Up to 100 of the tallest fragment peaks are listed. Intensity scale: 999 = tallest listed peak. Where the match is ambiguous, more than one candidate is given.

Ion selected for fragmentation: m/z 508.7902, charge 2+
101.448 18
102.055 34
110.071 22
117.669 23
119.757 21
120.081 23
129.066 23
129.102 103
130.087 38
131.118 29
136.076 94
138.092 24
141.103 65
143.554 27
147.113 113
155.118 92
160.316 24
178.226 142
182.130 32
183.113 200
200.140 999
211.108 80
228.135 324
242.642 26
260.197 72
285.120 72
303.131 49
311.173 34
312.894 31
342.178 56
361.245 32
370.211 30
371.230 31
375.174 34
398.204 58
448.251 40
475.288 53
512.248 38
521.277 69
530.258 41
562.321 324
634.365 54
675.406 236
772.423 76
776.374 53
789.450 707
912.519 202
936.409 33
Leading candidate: NLNISNTIK
Estimated probability: 0.99
Modified residues: none | Formula: C43H77N13O15 | Calculated mass: 1015.5662 Da | Cleavages seen: 7 of 8 | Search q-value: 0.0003 | From protein: Cilia- and flagella-associated protein 61 N-terminal domain-containing protein (PBANKA_1450400, A0A509ASL6) | Residues: 420-428 | Taxon: Plasmodium berghei | Order not shown by the fragments: N1-L2
Interpreted peaks: 147.113 y(1); 260.197 y(2); 361.245 y(3); 475.288 y(4); 562.321 y(5); 675.406 y(6); 789.450 y(7); 228.135 b(2); 342.178 b(3); 129.102 y(1)-H2O; 130.087 y(1)-NH3; 772.423 y(7)-NH3; 211.108 b(2)-NH3; 200.140 a(2); 285.120 int SNT-H2O; 303.131 int SNT

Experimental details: The origin of the sample is Plasmodium berghei ANKA. Sample conditions: strain: ANKA. Digestion enzyme: trypsin. Acquisition was done on Orbitrap Fusion Lumos.